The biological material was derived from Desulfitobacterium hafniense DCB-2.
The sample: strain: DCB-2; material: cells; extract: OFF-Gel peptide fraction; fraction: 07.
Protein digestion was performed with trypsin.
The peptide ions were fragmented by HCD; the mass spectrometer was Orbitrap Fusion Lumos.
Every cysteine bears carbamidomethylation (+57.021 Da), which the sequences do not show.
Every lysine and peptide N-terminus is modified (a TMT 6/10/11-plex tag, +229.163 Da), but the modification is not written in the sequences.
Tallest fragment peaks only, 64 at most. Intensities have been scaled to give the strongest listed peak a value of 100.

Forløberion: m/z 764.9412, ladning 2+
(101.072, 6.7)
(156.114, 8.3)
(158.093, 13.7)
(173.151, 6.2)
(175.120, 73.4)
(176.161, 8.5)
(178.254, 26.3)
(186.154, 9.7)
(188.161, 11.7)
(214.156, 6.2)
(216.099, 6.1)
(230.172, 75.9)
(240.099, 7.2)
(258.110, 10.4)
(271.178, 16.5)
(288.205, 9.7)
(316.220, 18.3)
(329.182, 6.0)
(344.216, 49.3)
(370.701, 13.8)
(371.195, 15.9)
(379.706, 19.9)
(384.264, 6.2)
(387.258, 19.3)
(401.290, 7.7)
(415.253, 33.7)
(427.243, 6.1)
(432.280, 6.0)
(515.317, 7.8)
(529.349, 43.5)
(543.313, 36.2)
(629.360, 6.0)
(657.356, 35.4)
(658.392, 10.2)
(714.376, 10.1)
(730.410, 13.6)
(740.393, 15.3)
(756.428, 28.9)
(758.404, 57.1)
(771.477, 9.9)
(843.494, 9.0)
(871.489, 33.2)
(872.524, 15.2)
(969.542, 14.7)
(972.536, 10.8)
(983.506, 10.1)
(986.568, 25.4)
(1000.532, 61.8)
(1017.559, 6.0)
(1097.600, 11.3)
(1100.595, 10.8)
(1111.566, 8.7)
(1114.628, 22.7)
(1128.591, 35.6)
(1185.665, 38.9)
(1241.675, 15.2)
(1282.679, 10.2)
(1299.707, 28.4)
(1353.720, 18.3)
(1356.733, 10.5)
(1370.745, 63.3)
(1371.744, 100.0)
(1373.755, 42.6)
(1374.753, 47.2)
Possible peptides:
- NAQNTLEQLLR - 99%
PTMs: only the fixed ones
Formula: C62[13C]4H114N19[15N]O21
Monoisotopic mass: 1527.8572 Da
Explained intensity: 68%
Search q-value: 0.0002
Order not fixed by the main ion series: none
Fragment assignments:
175.120,y1
288.205,y2
401.290,y3
529.349,y4
658.392,y5
771.477,y6
872.524,y7
986.568,y8
1114.628,y9
1185.665,y10
344.216,b1
415.253,b2
543.313,b3
657.356,b4
758.404,b5
871.489,b6
1000.532,b7
1128.591,b8
1241.675,b9
158.093,y1-NH3
271.178,y2-NH3
384.264,y3-NH3
969.542,y8-NH3
1097.600,y9-NH3
740.393,b5-H2O
983.506,b7-NH3
1111.566,b8-NH3
316.220,a1
387.258,a2
515.317,a3
629.360,a4
730.410,a5
843.494,a6
972.536,a7
1100.595,a8
756.428,prec-NH3²⁺
216.099,NT internal
240.099,EQ-H2O internal
258.110,EQ internal
329.182,NTL internal
371.195,LEQ internal
101.072,Q immonium
230.172,cleaved tag